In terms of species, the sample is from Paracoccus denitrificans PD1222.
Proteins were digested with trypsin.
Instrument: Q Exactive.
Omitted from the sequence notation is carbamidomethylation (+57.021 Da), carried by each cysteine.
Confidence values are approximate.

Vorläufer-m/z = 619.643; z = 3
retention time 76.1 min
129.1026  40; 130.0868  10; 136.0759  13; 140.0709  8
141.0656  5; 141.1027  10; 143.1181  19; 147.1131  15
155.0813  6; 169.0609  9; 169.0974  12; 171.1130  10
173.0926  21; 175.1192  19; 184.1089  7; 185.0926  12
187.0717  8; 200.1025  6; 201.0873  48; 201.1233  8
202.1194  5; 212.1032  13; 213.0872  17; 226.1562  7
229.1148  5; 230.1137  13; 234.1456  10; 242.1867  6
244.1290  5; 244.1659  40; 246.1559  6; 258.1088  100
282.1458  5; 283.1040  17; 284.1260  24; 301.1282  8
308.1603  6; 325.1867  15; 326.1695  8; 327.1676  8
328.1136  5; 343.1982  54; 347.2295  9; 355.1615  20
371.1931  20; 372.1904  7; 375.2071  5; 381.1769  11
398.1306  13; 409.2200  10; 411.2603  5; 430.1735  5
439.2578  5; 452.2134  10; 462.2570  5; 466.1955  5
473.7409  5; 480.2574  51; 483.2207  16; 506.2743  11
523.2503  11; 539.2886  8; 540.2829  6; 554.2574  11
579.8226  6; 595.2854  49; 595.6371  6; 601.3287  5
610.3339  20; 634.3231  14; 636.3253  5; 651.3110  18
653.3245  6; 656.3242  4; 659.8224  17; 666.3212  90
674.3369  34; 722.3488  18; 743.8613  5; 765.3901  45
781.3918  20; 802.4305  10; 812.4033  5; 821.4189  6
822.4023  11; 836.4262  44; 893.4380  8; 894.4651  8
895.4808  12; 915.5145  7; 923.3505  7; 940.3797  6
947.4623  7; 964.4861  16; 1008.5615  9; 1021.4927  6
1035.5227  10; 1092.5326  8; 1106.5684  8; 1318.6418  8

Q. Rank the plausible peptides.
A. AEGLPAPDAAQAVADAYAR (99%)

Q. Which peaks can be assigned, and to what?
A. 175.1192 y1+ | 246.1559 y2+ | 409.2200 y3+ | 480.2574 y4+ | 595.2854 y5+ | 666.3212 y6+ | 765.3901 y7+ | 836.4262 y8+ | 964.4861 y9+ | 1035.5227 y10+ | 1106.5684 y11+ | 1318.6418 y13+ | 659.8224 y13++ | 201.0873 b2+ | 258.1088 b3+ | 371.1931 b4+ | 539.2886 b6+ | 822.4023 b9+ | 893.4380 b10+ | 1021.4927 b11+ | 1092.5326 b12+ | 947.4623 y9-NH3+ | 473.7409 y9-H2O++ | 651.3110 y13-NH3++ | 173.0926 a2+ | 230.1137 a3+ | 141.1027 int PA-CO | 143.1181 int GL-CO | 169.0609 int EG-H2O | 169.0974 int PA | 171.1130 int GL | 185.0926 int PD-CO | 187.0717 int EG | 200.1025 int AQ | 213.0872 int PD | 284.1260 int APD | 355.1615 int APDA | 381.1769 int PAPD | 452.2134 int PAPDA | 483.2207 int PDAAQ | 523.2503 int PAPDAA | 554.2574 int PDAAQA | 136.0759 immonium Y
Likely interfering peptide: QTLLFSATMPK/2 at m/z 618.84, with 147.1131 y1+ | 244.1659 y2+ | 343.1982 b3+ | 375.2071 y3+ | 634.3231 y6+ | 781.3918 y7+